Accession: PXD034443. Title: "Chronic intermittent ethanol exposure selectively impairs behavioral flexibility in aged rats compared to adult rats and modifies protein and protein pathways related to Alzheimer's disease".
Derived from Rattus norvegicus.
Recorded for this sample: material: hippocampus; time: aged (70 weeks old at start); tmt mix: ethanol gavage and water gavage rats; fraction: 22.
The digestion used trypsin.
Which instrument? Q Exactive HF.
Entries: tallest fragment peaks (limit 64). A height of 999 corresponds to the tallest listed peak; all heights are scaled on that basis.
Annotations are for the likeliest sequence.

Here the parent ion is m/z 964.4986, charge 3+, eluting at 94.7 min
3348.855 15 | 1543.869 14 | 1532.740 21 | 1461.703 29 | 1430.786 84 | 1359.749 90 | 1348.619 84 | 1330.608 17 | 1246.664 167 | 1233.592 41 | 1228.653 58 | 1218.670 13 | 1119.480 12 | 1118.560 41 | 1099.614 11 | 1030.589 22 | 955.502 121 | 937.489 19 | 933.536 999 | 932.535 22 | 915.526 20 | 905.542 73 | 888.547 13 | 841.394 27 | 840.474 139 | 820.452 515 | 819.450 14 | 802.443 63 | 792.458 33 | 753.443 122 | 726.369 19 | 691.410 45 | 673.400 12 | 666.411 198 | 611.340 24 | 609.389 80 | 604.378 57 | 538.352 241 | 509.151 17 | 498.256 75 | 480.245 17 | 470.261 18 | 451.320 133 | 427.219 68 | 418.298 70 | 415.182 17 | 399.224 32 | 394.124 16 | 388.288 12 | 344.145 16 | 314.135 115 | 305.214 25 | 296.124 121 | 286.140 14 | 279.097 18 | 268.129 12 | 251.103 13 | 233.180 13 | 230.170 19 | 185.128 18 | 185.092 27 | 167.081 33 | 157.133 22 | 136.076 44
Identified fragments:
y1: 451.320
y2: 538.352
y3: 609.389
y4: 666.411
y5: 753.443
y6: 840.474
y7: 955.502
y8: 1118.560
y9: 1233.592
y10: 1348.619
y11: 1461.703
y12: 1532.740
b1: 418.298
b2: 604.378
b3: 691.410
b4: 820.452
b5: 933.536
b6: 1030.589
b8: 1246.664
b9: 1359.749
b10: 1430.786
b11: 1543.869
y7-H2O: 937.489
y10-H2O: 1330.608
b3-H2O: 673.400
b4-H2O: 802.443
b5-H2O: 915.526
b7-H2O: 1099.614
b8-H2O: 1228.653
a4: 792.458
a5: 905.542
a8: 1218.670
int. IA-CO: 157.133
int. PS-H2O: 167.081
int. PS: 185.092
int. IA: 185.128
int. DY-CO: 251.103
int. DY: 279.097
int. PSE-H2O: 296.124
int. PSE: 314.135
int. IDD: 344.145
int. DDY: 394.124
int. AIDD: 415.182
int. SEIP: 427.219
int. PSEIA: 498.256
int. DDYD: 509.151
int. PSEIAI: 611.340
imm. Y: 136.076
cleaved tag: 305.214
Candidates, best first:
#1 [+304.2071]-LWSEIPSEIAIDDYDSSGASK[+304.2071] [99%]
Modified residues: a TMTpro tag on the N-terminus and a TMTpro tag on K21 | Elemental formula: C116[13C]14H201N25[15N]4O44 | Precursor mass error: +0.2 ppm | Species: Rattus norvegicus | Precursor neutral mass: 2890.474 Da | Residues the ladder does not order: S7-E8